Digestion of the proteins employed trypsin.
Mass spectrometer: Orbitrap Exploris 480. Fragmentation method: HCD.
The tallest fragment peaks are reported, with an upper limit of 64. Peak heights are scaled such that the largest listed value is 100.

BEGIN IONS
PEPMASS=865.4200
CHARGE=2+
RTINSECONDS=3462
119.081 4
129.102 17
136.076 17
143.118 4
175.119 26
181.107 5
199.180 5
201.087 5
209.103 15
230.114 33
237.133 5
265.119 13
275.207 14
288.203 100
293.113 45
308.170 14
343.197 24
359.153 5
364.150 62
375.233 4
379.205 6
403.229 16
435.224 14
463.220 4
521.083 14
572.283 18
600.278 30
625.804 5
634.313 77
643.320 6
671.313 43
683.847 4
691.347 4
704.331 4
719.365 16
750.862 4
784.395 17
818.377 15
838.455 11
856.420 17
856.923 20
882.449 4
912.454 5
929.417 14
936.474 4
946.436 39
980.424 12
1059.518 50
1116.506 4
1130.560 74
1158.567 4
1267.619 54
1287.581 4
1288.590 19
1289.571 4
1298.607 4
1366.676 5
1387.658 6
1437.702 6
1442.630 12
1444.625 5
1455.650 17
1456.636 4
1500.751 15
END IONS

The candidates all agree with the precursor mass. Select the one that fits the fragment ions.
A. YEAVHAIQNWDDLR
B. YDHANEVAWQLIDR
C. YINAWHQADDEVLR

Option A, YEAVHAIQNWDDLR.

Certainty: very high, 99%
Explained peaks: y1 (175.119), y2 (288.203), y3 (403.229), y5 (704.331), y6 (818.377), y7 (946.436), y8 (1059.518), y9 (1130.560), y10 (1267.619), y10²⁺ (634.313), y11 (1366.676), y11²⁺ (683.847), y12²⁺ (719.365), b2 (293.113), b3 (364.150), b4 (463.220), b5 (600.278), b6 (671.313), b7 (784.395), b8 (912.454), b12 (1442.630), y7-NH3 (929.417), y10-NH3²⁺ (625.804), a2 (265.119), a4 (435.224), a5 (572.283), a6 (643.320), prec-H2O²⁺ (856.420), internal HA-CO (181.107), internal EA (201.087), internal HA (209.103), internal VH (237.133), internal AVH (308.170), internal AVHA (379.205), Imm-Y (136.076), prec-H2O²⁺ M+1 (856.923)